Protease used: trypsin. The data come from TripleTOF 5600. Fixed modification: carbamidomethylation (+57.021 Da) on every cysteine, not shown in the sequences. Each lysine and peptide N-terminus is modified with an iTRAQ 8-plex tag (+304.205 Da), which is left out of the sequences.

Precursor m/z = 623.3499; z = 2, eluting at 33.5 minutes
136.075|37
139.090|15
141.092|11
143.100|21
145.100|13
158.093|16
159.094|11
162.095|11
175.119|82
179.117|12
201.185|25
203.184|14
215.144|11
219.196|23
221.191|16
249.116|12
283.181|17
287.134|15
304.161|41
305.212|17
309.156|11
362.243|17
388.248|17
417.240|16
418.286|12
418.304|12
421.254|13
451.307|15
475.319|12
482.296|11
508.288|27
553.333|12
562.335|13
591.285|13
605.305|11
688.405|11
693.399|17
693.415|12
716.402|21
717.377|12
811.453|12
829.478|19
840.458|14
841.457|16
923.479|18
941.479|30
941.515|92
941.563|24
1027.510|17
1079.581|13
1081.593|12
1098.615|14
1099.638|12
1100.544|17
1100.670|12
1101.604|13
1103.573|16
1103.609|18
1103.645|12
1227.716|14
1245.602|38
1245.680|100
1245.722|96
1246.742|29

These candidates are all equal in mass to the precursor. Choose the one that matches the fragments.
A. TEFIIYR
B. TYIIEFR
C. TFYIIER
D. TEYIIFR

Option: C; peptide: TFYIIER. Matched ions (b and y): 2 for A, 2 for B, 8 for C and 3 for D.

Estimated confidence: 99%
Fragment ions:
136.075	Imm-Y
158.093	y(1)-17
175.119	y(1)
287.134	y(2)-17
304.161	y(2)
305.212	intact tag
417.240	y(3)
553.333	b(2)
688.405	a(3)
693.399	y(5)
716.402	b(3)
811.453	b(4)-18
829.478	b(4)
840.458	y(6)
1245.722	p